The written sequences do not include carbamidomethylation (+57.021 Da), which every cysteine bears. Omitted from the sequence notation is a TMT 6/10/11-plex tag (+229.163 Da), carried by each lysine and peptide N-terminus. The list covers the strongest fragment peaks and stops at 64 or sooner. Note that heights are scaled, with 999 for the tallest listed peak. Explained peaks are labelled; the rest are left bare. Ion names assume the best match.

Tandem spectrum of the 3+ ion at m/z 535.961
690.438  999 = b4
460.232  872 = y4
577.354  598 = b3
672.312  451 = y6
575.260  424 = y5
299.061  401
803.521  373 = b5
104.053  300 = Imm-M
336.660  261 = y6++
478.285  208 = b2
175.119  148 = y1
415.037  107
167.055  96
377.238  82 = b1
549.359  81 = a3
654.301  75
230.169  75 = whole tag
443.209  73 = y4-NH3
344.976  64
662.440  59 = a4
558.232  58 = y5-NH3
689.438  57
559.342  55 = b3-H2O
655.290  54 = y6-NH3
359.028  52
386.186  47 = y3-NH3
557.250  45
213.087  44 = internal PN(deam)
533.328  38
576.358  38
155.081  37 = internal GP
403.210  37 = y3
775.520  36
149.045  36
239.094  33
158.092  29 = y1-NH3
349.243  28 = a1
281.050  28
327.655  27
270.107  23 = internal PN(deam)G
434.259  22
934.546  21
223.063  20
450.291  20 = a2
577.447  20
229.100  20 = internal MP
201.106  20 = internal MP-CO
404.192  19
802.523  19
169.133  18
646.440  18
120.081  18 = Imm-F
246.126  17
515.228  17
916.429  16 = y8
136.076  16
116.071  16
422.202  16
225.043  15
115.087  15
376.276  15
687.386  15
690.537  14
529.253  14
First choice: FTVLLMPN(deam)GPMR
Posterior probability: 0.99
Mods: deamidation on N8 | Monoisotopic mass: 1604.8621 Da | Matched intensity: 79% | From protein: Proliferation-associated protein 2G4 (PA2G4, A0A1D5P7C6) | Protein positions: 321-332 | Species: Gallus gallus | Precursor neutral mass: 1604.861 Da | Order taken from the database: P10-M11

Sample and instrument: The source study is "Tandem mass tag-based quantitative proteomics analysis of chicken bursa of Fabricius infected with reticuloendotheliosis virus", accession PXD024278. The specimen is from Gallus gallus. Experimental condition: strain: specific-pathogen-free chicken; material: bursa of Fabricius; fraction: 5. Peptides were produced with trypsin as the protease. Instrument = Q Exactive Plus; fragmentation = HCD.